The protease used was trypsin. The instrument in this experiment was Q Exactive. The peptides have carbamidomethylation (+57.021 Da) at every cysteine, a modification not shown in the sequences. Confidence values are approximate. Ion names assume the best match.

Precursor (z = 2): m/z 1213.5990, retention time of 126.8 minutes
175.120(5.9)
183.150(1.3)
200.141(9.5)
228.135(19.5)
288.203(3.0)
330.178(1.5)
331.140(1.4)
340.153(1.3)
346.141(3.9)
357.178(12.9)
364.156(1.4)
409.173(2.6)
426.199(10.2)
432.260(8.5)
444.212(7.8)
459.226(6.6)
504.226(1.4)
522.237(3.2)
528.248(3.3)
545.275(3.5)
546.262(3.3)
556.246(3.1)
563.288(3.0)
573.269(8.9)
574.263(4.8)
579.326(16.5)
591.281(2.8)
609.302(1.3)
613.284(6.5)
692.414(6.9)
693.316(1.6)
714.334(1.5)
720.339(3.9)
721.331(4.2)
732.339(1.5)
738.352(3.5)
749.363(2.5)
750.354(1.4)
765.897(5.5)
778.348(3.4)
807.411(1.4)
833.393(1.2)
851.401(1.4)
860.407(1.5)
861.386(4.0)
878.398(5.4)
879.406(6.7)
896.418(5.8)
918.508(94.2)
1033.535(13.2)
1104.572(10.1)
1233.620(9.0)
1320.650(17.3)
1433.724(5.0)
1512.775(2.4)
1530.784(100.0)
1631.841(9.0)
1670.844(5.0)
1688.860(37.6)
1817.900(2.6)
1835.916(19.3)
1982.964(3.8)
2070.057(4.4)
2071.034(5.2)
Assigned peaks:
175.120 y1 +R
288.203 y2 +I
432.260 y4 +GS
579.326 y5 +F
692.414 y6 +I
918.508 y8 +PE
1033.535 y9 +D
1104.572 y10 +A
1233.620 y11 +E
1320.650 y12 +S
1433.724 y13 +L
1530.784 y14 +P
765.897 y14++
1631.841 y15 +T
1688.860 y16 +G
1835.916 y17 +F
1982.964 y18 +F
2070.057 y19 +S
228.135 b2 +NL
357.178 b3 +E
444.212 b4 +S
591.281 b5 +F
738.352 b6 +F
896.418 b8 +GT
1512.775 y14-H2O
807.411 y15-H2O++
1670.844 y16-H2O
1817.900 y17-H2O
340.153 b3-NH3
426.199 b4-H2O
573.269 b5-H2O
720.339 b6-H2O
721.331 b6-NH3
778.348 b7-NH3
878.398 b8-H2O
879.406 b8-NH3
200.141 a2
563.288 a5
613.284 internal-PLSEAD
Peptide matches:
1) NLESFFGTPLSEADPEIFGSIR | 0.99
Modified residues: none
Formula: C110H164N26O36
Theoretical neutral mass: 2425.1802 Da
Precursor mass error: +1.4 ppm
Intensity explained: 88%
Measured neutral mass: 2425.183 Da
Order not shown by the fragments: N1-L2, P15-E16, G19-S20